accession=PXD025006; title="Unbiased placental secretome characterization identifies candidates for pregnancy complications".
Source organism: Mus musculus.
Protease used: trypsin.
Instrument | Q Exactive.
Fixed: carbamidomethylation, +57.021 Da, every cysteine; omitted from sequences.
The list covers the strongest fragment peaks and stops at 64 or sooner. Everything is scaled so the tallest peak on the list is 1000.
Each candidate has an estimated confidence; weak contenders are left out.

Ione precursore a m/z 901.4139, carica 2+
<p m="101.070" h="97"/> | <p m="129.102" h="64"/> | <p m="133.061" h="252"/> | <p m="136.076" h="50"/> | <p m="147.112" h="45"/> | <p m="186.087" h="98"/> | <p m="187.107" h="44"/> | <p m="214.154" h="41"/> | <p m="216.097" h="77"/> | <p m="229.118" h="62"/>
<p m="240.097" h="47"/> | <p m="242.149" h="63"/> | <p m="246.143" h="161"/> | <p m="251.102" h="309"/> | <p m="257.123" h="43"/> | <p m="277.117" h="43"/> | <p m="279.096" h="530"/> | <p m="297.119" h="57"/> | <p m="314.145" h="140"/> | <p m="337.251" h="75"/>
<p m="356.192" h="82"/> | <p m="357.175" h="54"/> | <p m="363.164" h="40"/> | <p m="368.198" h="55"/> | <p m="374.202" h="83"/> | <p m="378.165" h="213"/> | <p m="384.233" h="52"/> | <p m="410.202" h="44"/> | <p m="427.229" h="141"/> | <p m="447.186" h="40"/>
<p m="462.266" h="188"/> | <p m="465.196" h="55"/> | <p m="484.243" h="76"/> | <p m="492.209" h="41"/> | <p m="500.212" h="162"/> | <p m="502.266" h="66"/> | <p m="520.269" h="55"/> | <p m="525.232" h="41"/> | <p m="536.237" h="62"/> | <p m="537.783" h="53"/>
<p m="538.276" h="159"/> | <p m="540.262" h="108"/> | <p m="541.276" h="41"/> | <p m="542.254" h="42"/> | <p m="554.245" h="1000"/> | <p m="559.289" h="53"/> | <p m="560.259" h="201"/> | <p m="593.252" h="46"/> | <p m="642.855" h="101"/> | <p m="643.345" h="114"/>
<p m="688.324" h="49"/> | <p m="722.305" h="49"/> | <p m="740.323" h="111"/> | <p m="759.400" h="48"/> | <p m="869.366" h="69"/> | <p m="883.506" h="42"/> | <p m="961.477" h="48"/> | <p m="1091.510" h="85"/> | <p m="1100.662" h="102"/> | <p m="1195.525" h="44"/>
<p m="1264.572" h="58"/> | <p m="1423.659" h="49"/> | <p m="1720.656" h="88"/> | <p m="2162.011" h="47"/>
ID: DYVSQFESSSLGQQLN 99%
Modifications: none
Molecular formula: C77H116N20O30
Monoisotopic mass: 1800.8166 Da
Cleavages seen: 11 of 15
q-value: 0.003
From protein: Apolipoprotein A-I (Apoa1, Q00623)
Position in protein: 51-66
Cleavage: one end was not made by the enzyme
Marked peaks:
immonium Q: 101.070
y(1): 133.061
immonium Y: 136.076
y(2)-NH3: 229.118
y(2): 246.143
a(2): 251.102
b(2): 279.096
internal GQQ: 314.145
y(3)-H2O: 356.192
y(3)-NH3: 357.175
internal SQF: 363.164
y(3): 374.202
b(3): 378.165
internal LGQQ: 427.229
b(4)-H2O: 447.186
b(4): 465.196
internal SQFE: 492.209
y(4): 502.266
y(5)-NH3: 542.254
b(5): 593.252
b(6): 740.323
y(7): 759.400
b(7): 869.366